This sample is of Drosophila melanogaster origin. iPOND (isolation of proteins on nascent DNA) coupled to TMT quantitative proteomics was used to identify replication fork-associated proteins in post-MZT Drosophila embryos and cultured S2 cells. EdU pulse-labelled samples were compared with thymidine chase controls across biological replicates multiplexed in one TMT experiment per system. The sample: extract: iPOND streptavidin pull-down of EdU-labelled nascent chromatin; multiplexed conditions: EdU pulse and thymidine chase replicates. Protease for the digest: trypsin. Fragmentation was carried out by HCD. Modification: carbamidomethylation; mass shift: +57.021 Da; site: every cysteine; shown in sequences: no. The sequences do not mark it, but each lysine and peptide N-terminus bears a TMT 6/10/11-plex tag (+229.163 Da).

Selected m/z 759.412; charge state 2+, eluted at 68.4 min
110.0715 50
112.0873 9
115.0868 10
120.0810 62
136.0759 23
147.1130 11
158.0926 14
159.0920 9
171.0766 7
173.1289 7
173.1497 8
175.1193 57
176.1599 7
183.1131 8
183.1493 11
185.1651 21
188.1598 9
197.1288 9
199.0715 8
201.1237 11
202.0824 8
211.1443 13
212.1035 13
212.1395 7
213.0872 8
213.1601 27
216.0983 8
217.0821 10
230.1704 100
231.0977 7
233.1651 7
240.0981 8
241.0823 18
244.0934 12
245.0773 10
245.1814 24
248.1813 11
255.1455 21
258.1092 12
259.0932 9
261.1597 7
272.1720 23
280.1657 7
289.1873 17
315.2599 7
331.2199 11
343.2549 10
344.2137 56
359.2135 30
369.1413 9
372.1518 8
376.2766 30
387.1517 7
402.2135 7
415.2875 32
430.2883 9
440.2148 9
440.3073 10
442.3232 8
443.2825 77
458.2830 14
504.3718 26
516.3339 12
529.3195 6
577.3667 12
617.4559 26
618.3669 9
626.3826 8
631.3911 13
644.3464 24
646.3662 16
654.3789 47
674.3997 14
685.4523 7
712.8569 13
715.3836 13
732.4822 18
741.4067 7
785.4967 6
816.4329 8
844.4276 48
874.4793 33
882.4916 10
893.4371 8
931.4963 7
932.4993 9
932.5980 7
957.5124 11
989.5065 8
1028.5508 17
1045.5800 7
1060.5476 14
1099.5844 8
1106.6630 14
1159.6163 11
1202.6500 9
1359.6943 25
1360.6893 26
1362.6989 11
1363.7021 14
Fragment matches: y1 +R = 175.1193 | y2 +P = 272.1720 | y6 = 674.3997 | y8 +AE = 874.4793 | y9 +D = 989.5065 | y10 +A = 1060.5476 | y11 +V = 1159.6163 | b1 +E = 359.2135 | b2 +V = 458.2830 | b3 +A = 529.3195 | b4 +D = 644.3464 | b5 +A = 715.3836 | b6 +E = 844.4276 | b7 +I = 957.5124 | b8 +A = 1028.5508 | b9 +A = 1099.5844 | y1-NH3 = 158.0926 | y2-NH3 = 255.1455 | y3-NH3 = 402.2135 | a1 = 331.2199 | a2 = 430.2883 | a6 = 816.4329 | internal ADA = 258.1092 | internal ADAE = 387.1517 | Imm-R-NH3 = 112.0873 | Imm-F = 120.0810 | tag ion = 230.1704
Assignment: EVADAEIAAFPR
Probability: 0.99
Mods: only the fixed ones | Theoretical neutral mass: 1516.8088 Da | Bonds covered: 11 of 11 | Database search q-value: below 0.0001 | Neutral mass: 1516.809 Da | Residues whose order the peaks leave open: none